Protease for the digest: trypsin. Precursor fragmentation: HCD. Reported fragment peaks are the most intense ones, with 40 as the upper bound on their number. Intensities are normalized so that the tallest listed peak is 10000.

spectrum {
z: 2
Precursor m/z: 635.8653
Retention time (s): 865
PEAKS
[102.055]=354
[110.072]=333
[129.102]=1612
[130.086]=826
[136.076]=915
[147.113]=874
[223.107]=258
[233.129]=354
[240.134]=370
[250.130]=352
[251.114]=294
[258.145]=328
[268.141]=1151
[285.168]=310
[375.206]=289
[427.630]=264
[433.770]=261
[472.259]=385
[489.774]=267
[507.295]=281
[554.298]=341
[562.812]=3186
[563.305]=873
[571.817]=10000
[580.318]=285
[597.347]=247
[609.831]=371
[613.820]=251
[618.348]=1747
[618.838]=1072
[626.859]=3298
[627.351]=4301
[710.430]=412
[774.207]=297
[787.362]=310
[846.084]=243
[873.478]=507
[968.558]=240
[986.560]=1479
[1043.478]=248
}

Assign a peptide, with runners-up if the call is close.
QRLAQIREEK
Confidence: confident, 99%

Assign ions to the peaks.
- y1 +K, 147.11
- y7, 873.48
- y8 +L, 986.56
- b2 +QR, 285.17
- b5 +LAQ, 597.35
- b6 +I, 710.43
- b7 2+ +R, 433.77
- b9 2+ +EE, 562.81
- y1-H2O, 129.10
- y1-NH3, 130.09
- y2-H2O, 258.15
- y8-H2O, 968.56
- b2-NH3, 268.14
- b5-NH3, 580.32
- b8-NH3 2+, 489.77
- b9-NH3 2+, 554.30
- precursor-H2O 2+, 626.86
- precursor-NH3 2+, 627.35
- imm(E), 102.06